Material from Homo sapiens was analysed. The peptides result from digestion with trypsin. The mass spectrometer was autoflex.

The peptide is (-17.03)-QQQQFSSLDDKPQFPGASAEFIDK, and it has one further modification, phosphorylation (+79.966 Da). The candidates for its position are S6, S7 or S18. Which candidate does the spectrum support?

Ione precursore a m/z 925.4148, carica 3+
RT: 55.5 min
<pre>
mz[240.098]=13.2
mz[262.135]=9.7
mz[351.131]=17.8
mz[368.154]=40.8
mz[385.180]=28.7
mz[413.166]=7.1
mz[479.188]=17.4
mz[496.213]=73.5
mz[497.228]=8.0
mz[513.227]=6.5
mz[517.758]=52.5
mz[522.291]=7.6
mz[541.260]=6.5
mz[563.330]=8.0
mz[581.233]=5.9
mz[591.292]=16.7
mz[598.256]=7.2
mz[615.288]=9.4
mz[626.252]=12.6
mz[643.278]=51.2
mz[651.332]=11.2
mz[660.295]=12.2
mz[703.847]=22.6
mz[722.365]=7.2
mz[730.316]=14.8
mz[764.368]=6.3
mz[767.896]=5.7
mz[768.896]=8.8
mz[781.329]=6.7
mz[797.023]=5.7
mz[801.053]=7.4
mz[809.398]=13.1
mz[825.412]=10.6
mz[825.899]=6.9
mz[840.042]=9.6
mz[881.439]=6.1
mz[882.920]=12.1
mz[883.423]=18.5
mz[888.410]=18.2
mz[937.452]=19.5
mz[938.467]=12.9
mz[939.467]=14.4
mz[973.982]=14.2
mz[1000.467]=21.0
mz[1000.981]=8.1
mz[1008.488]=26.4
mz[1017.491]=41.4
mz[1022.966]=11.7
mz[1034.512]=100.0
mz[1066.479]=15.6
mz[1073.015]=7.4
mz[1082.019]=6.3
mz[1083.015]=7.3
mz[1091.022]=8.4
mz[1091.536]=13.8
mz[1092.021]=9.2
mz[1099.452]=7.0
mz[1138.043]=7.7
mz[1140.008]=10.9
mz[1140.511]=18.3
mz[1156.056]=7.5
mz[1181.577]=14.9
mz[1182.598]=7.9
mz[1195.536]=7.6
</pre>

The modification lies on S7, hence (-17.03)-QQQQFSS(+79.97)LDDKPQFPGASAEFIDK. It is S7, and not S6, that fits b6+ at 730.316 and y18++ at 1022.966. Take y10++ at 517.758, y13++ at 703.847 and y10+ at 1034.512: this evidence fits S7 and not S18.

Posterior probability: 0.98
Peak identities:
ion	m/z
y2+ +DK	262.135
y4+ +FI	522.291
y5+ +E	651.332
y6+ +A	722.365
y7+ +S	809.398
y9+ +GA	937.452
y10+ +P	1034.512
y10++	517.758
y11+ +F	1181.577
y11++	591.292
y13++ +PQ	703.847
y14++ +K	767.896
y15++ +D	825.412
y16++ +D	882.920
y17++ +L	939.467
y18++ +S(+79.97)	1022.966
y19++ +S	1066.479
y20++ +F	1140.008
b2+ +(-17.03)-QQ	240.098
b3+ +Q	368.154
b4+ +Q	496.213
b5+ +F	643.278
b6+ +S	730.316
y10-NH3+	1017.491
y18-H3PO4++	973.982
y20-H3PO4++	1091.022
y21-NH3++	1195.536
b3-NH3+	351.131
b4-NH3+	479.188
b5-NH3+	626.252
a5+	615.288
internal QQQ	385.180
internal PGASAE	513.227
y16++ isotope	883.423
y20++ isotope	1140.511